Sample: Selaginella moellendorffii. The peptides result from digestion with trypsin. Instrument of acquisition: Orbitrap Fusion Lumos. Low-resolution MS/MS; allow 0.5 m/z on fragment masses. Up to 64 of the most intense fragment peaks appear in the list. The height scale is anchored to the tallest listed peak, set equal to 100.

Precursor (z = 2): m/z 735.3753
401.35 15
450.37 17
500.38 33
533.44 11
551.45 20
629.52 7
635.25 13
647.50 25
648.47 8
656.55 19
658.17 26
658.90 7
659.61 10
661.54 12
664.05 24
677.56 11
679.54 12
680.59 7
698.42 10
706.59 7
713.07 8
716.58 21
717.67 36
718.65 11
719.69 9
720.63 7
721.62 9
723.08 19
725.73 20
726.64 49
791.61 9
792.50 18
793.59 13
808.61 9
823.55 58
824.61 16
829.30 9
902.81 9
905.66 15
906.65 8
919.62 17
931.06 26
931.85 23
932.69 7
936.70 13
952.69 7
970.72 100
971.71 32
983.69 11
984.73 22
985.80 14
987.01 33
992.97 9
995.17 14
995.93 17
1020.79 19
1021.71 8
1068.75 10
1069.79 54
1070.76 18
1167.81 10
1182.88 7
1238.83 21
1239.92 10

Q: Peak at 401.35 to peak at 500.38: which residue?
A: The gap amounts to 99.03; the matching residue is valine (V) at residue mass 99.07.

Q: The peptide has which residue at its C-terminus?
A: Arginine (R).

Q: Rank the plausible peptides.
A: SAEIVFSGQTFAGR
Reliability: 0.99

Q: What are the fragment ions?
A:
y4: 450.37
y5: 551.45
y6: 679.54
y8: 823.55
y9: 970.72
y10: 1069.79
y11: 1182.88
y12(2+): 656.55
b4: 401.35
b5: 500.38
b6: 647.50
b8: 791.61
b9: 919.62
b10: 1020.79
b11: 1167.81
b12: 1238.83
y5-H2O: 533.44
y6-H2O: 661.54
y9-H2O: 952.69
b6-H2O: 629.52
b7-H2O: 716.58
a7: 706.59
precursor-H2O(2+): 726.64
b6+i: 648.47
y8+i: 824.61
y9+i: 971.71
b10+i: 1021.71
y10+i: 1070.76
b12+i: 1239.92

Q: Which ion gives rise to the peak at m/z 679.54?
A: The ion observed at m/z 679.54 is y6. It represents the last 6 residues (QTFAGR), charge 1+.

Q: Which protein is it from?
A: Uncharacterized protein ISCP-2 (ISCP-2, D8S655), residues 201 to 214.